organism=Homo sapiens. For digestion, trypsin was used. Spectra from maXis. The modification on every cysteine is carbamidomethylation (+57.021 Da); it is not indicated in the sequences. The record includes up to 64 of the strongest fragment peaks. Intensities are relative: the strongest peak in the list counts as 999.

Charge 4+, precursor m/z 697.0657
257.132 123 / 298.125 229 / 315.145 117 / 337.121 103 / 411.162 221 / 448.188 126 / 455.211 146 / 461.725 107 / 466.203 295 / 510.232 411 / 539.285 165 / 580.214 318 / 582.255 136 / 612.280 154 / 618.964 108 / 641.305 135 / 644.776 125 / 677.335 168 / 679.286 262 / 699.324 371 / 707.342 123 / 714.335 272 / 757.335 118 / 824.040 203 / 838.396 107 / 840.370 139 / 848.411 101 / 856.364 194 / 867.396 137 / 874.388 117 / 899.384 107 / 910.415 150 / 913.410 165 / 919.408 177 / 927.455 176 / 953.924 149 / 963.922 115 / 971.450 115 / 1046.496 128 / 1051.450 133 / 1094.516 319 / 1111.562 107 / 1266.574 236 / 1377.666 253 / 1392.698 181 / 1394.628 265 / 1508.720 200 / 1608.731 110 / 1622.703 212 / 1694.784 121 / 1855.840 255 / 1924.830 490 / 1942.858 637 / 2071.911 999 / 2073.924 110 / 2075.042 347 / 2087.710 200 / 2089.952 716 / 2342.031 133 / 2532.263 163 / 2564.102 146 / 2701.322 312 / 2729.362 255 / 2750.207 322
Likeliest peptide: WQEGN(-nh3)VFSCSVMHEALHNHYTQK
Probability: 35%
Precursor neutral mass: 2784.234 Da
Peaks accounted for: 315.145 b2 | 455.211 y7-H2O++ | 539.285 y4 | 580.214 b5-H2O | 679.286 b6-H2O | 910.415 y7-NH3 | 919.408 y15-NH3++ | 927.455 y7 | 971.450 y16++ | 1094.516 y18++ | 1111.562 y9 | 1377.666 y11 | 1508.720 y12 | 1694.784 y14 | 1924.830 y16-NH3 | 2071.911 y17-NH3 | 2342.031 y20